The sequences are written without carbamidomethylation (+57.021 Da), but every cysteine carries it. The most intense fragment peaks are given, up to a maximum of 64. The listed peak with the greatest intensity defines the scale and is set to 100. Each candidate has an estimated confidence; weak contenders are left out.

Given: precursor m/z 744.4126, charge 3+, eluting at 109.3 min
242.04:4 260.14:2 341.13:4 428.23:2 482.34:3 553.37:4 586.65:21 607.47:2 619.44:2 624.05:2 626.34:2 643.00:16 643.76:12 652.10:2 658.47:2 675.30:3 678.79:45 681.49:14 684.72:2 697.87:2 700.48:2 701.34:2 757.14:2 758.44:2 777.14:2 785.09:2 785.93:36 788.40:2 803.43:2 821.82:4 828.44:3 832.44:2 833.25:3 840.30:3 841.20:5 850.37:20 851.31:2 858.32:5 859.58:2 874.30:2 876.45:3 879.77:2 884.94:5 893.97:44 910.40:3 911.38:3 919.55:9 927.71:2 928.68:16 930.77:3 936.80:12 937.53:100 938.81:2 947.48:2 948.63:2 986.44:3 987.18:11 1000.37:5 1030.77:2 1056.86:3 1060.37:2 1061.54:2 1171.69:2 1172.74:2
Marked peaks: y4 (482.34) | y5 (553.37) | y6 (681.49) | y7 (828.44) | y8 (927.71) | y10 (1171.69) | y10 2+ (586.65) | y11 2+ (643.00) | y12 2+ (678.79) | y14 2+ (785.93) | y15 2+ (850.37) | y16 2+ (893.97) | y17 2+ (936.80) | b9 (876.45) | b10 (947.48) | b16 2+ (840.30) | y15-H2O 2+ (841.20) | b9-H2O (858.32) | b10 isotope (948.63) | y10 isotope (1172.74)
Sequence: DGSVSSETIALPFVFKAPIRP
ID confidence: 65%
Could also be: DGSVSSETLALPFVFKAPIRP (prob. 25%)
Observed mass: 2230.216 Da

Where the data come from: Sample: Schizosaccharomyces pombe OY26. Sample conditions: strain: oy26; material: whole cell lysate; extract: in-gel digest with AspN. Peptides were produced with Asp-N as the protease. Instrument: LTQ Orbitrap Elite; fragmentation: CID. The fragment scans are low resolution (about ±0.5 m/z).